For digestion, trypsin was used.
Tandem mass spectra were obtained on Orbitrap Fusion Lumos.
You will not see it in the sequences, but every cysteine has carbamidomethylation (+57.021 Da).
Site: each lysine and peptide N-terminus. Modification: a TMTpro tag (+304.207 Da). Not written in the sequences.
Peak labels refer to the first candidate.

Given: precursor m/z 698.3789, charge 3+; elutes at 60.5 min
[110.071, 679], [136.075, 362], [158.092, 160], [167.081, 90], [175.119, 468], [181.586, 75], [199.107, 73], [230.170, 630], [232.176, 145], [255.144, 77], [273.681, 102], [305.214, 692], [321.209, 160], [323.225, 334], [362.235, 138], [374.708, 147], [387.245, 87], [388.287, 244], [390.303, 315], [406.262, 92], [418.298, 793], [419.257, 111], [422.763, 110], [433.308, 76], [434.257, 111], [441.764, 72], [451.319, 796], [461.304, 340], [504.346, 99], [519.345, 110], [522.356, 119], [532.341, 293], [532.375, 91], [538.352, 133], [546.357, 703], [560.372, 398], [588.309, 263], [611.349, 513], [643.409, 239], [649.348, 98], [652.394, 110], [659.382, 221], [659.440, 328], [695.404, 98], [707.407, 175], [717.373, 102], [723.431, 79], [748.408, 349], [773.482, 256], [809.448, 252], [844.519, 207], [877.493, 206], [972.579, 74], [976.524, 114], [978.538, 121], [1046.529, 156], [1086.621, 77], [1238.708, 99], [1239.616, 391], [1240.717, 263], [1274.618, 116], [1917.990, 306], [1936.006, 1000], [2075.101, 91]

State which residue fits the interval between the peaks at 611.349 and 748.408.
Gap: 137.059 | Match: histidine (H) | Residue mass: 137.059

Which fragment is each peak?
451.319 = y1+ | 418.298 = b1+ | 546.357 = b2+ | 305.214 = cleaved tag | 110.071 = imm. H | 611.349 = y2+ | 748.408 = y3+ | 659.440 = b3+ | 390.303 = a1+ | 773.482 = b4+ | 844.519 = b5+ | 374.708 = y3++ | 1086.621 = b7+ | 433.308 = y1-H2O+ | 972.579 = b6+

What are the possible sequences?
* LQINAQNCVHCK [0.99]

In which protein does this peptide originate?
Electron transfer flavoprotein-ubiquinone oxidoreductase, mitochondrial (Etfdh, Q921G7), residues 578 to 589.

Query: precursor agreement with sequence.
The error is -0.9 ppm relative to the theoretical m/z of 698.3795.

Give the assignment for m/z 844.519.
The signal at m/z 844.519 corresponds to b5+, namely the first 5 residues (LQINA), charge 1+.